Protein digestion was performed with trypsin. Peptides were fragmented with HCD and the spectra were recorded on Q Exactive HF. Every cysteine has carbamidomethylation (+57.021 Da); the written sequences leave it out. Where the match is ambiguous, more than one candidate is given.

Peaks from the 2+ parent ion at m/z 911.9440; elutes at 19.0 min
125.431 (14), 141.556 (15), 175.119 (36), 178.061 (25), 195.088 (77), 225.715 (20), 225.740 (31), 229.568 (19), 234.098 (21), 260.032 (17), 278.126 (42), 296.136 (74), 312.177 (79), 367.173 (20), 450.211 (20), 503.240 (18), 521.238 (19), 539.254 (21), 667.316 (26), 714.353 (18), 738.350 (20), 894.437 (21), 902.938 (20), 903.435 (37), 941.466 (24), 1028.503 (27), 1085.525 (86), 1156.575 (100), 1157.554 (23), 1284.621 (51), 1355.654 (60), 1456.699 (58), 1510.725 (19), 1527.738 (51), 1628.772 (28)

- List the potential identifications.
  GHTATAQAGSGGLTATEHR - near certain, 99%

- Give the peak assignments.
    1156.58 y12
  1085.53 y11
  312.18 y2
  195.09 b2
  296.14 b3
  1355.65 y14
  1456.70 y15
  1527.74 y16
  1284.62 y13
  278.13 b3-H2O
  903.44 prec-NH3(2+)
  175.12 y1
  1628.77 y17
  1028.50 y10
  667.32 b7
  941.47 y9
  539.25 b6
  450.21 b5-H2O
  738.35 b8
  367.17 b4
  902.94 prec-H2O(2+)
  521.24 b6-H2O
  1510.73 y16-NH3
  714.35 y6

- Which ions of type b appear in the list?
  b2, b3, b4, b6, b7 and b8.

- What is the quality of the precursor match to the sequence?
  We calculate m/z 911.9432, so the error is +0.9 ppm.

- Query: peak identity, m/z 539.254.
  m/z 539.254 corresponds to b6, i.e. the first 6 residues (GHTATA), charge 1+.

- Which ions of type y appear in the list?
  y1, y2, y6, y9, y10, y11, y12, y13, y14, y15, y16 and y17.